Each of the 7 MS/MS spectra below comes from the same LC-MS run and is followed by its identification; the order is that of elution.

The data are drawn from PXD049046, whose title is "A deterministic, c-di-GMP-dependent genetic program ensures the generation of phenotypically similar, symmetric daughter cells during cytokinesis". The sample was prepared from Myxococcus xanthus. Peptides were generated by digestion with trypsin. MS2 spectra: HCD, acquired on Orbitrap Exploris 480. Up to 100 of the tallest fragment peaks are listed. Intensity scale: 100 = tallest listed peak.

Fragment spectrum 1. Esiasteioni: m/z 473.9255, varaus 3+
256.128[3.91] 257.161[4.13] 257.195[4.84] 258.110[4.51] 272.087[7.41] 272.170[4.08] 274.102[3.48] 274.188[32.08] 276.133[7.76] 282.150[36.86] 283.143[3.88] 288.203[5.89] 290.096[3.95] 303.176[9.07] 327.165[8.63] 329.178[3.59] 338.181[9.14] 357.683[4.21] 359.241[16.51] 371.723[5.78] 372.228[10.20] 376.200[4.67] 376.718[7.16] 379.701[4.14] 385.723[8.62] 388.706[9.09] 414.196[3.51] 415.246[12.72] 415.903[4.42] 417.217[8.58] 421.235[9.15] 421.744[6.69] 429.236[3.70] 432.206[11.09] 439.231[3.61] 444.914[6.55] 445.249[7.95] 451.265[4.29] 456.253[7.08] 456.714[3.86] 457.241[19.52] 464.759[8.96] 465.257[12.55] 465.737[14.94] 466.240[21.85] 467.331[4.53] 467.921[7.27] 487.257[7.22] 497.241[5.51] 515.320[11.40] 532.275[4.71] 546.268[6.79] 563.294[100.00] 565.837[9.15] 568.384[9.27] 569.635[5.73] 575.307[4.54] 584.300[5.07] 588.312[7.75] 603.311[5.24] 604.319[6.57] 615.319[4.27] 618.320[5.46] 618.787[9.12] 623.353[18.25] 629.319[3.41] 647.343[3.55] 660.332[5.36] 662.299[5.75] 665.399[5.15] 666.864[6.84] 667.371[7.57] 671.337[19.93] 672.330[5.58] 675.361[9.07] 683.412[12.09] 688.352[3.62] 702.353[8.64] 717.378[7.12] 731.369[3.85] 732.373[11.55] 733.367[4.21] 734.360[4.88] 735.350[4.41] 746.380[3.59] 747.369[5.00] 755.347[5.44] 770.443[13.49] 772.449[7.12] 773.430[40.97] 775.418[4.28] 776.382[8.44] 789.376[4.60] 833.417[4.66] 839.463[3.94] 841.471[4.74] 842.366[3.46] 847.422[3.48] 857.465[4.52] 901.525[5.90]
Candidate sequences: {"SSDTKKPLPYQR": 0.99}
Calculated mass: 1418.7518 Da; Organism: Myxococcus xanthus; Measured neutral mass: 1418.755 Da
Ion assignments: 272.09 b3-H2O+, 282.15 y4++, 290.10 b3+, 303.18 y2+, 415.90 y10+++, 429.24 b8++, 432.21 SDTK internal, 444.91 y11+++, 445.25 y11+++ isotope, 451.27 y7++, 466.24 y3+, 467.33 KKPL internal, 467.92 precursor-H2O+++, 515.32 y8++, 546.27 y4-NH3+, 563.29 y4+, 565.84 y9++, 623.35 y10++, 629.32 b6-H2O+, 647.34 b6+, 666.86 y11++, 667.37 y11++ isotope, 773.43 y6+, 839.46 b8-H2O+, 857.47 b8+, 901.53 y7+

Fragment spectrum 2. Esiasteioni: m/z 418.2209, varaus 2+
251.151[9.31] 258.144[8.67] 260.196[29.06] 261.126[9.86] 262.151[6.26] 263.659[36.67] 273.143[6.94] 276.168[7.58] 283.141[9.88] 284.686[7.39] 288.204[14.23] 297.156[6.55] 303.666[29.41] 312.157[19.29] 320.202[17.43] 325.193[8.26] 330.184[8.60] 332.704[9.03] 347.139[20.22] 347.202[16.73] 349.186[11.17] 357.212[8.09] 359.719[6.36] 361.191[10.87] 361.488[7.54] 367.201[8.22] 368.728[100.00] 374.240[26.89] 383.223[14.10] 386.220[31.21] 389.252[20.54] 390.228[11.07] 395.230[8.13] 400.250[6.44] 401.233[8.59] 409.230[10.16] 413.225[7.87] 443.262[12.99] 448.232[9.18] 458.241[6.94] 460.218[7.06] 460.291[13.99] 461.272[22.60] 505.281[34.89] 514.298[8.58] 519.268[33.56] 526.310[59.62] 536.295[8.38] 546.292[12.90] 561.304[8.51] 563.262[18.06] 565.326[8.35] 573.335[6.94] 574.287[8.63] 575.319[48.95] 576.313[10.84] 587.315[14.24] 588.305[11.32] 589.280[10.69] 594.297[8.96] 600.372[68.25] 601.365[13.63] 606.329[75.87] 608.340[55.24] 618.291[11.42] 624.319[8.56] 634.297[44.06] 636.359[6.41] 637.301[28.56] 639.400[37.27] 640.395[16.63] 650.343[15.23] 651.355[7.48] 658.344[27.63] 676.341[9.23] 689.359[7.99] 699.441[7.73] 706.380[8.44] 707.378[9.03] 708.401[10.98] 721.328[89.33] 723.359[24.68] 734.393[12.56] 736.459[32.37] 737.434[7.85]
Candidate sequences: {"IM[Oxidation]DLATR": 0.90}
Calculated mass: 834.4269 Da; Measured neutral mass: 834.427 Da
Ion assignments: 261.13 b2+, 276.17 y2+, 312.16 b3-CH4SO+, 347.20 y3+, 386.22 precursor-CH4SO++, 443.26 y4-NH3+, 460.29 y4+, 575.32 y5+

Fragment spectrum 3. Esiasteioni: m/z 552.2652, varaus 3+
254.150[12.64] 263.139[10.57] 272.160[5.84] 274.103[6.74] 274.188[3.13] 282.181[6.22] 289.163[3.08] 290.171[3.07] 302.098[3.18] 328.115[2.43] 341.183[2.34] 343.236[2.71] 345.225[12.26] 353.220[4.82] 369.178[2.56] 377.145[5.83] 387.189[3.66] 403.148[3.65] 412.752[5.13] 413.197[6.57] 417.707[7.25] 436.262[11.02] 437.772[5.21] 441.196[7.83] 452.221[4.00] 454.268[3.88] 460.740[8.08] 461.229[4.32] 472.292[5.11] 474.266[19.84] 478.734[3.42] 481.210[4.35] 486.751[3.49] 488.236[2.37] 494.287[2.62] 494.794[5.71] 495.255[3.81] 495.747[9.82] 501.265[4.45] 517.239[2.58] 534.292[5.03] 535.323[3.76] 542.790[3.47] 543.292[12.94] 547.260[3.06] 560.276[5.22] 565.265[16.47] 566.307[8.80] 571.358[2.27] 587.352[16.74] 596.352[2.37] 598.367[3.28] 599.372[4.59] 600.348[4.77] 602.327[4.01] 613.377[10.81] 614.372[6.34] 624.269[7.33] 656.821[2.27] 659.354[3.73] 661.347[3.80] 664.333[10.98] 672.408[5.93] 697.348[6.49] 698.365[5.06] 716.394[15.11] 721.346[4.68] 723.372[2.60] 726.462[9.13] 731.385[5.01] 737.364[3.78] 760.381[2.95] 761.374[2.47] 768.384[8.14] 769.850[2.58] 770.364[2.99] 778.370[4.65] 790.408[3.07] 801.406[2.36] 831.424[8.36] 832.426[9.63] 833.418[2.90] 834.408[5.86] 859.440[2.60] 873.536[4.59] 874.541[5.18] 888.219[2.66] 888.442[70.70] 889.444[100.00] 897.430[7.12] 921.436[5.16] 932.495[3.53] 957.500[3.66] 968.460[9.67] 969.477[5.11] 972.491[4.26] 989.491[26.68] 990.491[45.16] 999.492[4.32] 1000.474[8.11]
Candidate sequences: {"VNEGSSLAEAMGQHPK": 0.90}
Calculated mass: 1653.7781 Da; Measured neutral mass: 1653.774 Da
Ion assignments: 566.31 y5+, 656.82 y13++, 697.35 y6+, 721.35 y14++, 768.38 y7+, 769.85 y15-NH3++, 778.37 y15++, 897.43 y8+, 968.46 y9+
Probably mixed in: LTGDELEAVR, 2+, precursor 551.79. Ions: 272.16 b3+, 274.19 y2+, 345.23 y3+, 387.19 b4+, 474.27 y4+, 587.35 y5+, 716.39 y6+, 831.42 y7+, 888.44 y8+, 989.49 y9+

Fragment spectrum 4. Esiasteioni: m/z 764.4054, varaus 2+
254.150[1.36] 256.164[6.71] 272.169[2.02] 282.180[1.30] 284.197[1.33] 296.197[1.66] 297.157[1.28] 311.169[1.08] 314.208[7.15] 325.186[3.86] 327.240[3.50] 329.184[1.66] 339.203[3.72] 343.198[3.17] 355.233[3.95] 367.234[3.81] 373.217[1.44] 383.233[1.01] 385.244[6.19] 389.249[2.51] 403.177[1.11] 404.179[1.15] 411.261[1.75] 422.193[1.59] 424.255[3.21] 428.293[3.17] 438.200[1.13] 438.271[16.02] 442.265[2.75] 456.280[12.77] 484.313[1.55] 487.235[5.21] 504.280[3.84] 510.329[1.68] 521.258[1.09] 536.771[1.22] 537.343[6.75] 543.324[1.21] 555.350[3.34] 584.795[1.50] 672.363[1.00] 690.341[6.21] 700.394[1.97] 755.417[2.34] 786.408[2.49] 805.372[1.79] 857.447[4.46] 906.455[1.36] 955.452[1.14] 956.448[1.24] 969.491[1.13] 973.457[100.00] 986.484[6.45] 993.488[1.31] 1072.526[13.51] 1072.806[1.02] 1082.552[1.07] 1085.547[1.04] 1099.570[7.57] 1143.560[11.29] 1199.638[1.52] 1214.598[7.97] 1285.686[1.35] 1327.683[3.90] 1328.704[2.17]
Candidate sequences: {"TVLAAVPADADDITR": 0.99}
Calculated mass: 1526.7940 Da; Measured neutral mass: 1526.796 Da
Ion assignments: 256.16 LAA internal, 284.20 VLA internal, 296.20 b3-H2O+, 314.21 b3+, 339.20 AAVP internal, 355.23 VLAA internal, 367.23 b4-H2O+, 385.24 b4+, 389.25 y3+, 438.27 b5-H2O+, 456.28 b5+, 487.24 y9++, 504.28 y4+, 536.77 y10++, 537.34 b6-H2O+, 555.35 b6+, 690.34 y6+, 805.37 y7+, 955.45 y9-H2O+, 956.45 y9-H2O+ isotope, 973.46 y9+, 1072.53 y10+, 1143.56 y11+, 1214.60 y12+, 1327.68 y13+

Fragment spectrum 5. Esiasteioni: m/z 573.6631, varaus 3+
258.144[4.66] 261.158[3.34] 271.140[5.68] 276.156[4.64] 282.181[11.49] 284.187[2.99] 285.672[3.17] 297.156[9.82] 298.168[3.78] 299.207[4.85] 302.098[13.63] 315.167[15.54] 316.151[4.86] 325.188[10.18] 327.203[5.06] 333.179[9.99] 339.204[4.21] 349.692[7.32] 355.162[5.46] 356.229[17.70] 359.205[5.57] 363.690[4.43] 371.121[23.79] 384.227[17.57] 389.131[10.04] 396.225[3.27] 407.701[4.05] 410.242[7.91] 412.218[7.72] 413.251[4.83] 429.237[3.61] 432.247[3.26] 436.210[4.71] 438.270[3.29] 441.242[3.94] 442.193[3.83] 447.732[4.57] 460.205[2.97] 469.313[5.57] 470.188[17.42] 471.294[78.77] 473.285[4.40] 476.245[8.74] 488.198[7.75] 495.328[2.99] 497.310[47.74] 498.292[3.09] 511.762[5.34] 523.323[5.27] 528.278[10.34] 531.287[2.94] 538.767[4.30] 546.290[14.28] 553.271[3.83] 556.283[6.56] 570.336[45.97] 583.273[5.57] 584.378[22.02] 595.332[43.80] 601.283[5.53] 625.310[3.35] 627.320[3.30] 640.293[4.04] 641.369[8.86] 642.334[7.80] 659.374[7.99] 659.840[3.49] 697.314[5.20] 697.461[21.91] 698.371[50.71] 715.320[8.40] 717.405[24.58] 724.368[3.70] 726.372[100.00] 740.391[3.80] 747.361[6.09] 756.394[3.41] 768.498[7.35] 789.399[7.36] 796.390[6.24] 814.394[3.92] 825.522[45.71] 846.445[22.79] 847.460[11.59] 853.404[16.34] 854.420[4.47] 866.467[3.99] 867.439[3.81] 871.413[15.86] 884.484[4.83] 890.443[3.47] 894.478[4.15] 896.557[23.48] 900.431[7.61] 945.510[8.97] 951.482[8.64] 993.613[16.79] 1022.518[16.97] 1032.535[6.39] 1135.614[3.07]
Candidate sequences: {"VRPAGGGMPAGALLPQVK": 0.90}
Calculated mass: 1717.9661 Da; Organism: Myxococcus xanthus; Measured neutral mass: 1717.967 Da
Ion assignments: 297.16 PAGA internal, 298.17 b7++, 325.19 PQV internal, 339.20 LPQ internal, 356.23 y3-H2O+, 363.69 b8++, 410.24 PAGAL internal, 412.22 b9++, 438.27 LPQV internal, 447.73 b10++, 471.29 y4+, 476.25 b11++, 497.31 y10++, 511.76 b12++, 523.32 PAGALL internal, 584.38 y5+, 595.33 b7+, 697.46 y6+, 726.37 b8+, 768.50 y7+, 825.52 y8+, 896.56 y9+, 951.48 b11+, 993.61 y10+, 1022.52 b12+, 1135.61 b13+

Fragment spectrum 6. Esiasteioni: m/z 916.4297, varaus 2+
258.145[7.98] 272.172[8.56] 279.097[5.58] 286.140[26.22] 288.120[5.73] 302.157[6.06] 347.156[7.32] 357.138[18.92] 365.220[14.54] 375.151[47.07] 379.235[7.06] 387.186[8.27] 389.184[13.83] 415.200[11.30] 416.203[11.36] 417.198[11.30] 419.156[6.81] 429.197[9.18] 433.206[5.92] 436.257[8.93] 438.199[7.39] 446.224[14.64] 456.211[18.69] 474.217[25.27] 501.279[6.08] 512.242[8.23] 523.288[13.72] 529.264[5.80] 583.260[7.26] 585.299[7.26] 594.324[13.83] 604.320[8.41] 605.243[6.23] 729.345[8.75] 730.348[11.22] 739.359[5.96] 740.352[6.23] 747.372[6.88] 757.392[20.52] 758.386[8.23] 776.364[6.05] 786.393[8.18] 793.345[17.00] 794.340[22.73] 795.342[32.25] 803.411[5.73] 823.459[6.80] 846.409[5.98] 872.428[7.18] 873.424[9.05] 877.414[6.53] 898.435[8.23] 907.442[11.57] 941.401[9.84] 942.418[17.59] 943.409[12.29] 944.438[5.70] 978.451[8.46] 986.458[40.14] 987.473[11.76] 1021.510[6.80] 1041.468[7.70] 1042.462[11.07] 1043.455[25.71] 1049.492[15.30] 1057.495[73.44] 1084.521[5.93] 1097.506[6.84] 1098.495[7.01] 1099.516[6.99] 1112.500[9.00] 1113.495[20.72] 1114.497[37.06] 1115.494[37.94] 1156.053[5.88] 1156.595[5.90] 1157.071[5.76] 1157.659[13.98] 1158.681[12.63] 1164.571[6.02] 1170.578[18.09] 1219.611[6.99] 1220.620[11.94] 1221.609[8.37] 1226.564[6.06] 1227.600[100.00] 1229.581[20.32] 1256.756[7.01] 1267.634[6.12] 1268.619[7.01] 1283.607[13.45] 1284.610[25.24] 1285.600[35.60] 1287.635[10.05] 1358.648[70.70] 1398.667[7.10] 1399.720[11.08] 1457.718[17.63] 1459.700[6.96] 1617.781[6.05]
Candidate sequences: {"STGEVMGLANDYASAFAK": 0.99}
Calculated mass: 1830.8458 Da; Organism: Myxococcus xanthus; Measured neutral mass: 1830.845 Da
Ion assignments: 279.10 DY internal, 286.14 GEV internal, 288.12 TGE internal, 347.16 a4+, 357.14 b4-H2O+, 365.22 y3+, 375.15 b4+, 387.19 TGEV internal, 436.26 y4+, 446.22 a5+, 456.21 b5-H2O+, 474.22 b5+, 523.29 y5+, 594.32 y6+, 729.35 y14++, 740.35 y7-NH3+, 757.39 y7+, 846.41 b9+, 872.43 y8+, 907.44 precursor-H2O++, 942.42 b10-H2O+, 943.41 b10-NH3+, 986.46 y9+, 1057.50 y10+, 1170.58 y11+, 1227.60 y12+, 1358.65 y13+, 1457.72 y14+

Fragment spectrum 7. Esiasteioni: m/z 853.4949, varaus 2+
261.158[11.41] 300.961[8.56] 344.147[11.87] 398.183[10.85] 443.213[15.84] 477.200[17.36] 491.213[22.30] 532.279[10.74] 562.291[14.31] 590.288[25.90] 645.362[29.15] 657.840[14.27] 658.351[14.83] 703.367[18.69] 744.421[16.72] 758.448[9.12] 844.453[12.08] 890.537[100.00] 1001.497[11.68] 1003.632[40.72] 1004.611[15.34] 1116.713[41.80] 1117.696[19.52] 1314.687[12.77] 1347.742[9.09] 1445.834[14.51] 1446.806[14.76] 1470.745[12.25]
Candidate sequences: {"FIDDVLIPTSFVLVK": 0.90}
Calculated mass: 1704.9702 Da; Organism: Myxococcus xanthus; Measured neutral mass: 1704.975 Da
Ion assignments: 261.16 b2+, 344.15 IDD internal, 443.21 IDDV internal, 491.21 b4+, 532.28 PTSFV internal, 562.29 a5+, 590.29 b5+, 645.36 PTSFVL internal, 703.37 b6+, 890.54 y8+, 1003.63 y9+, 1116.71 y10+, 1347.74 b12+, 1445.83 y13+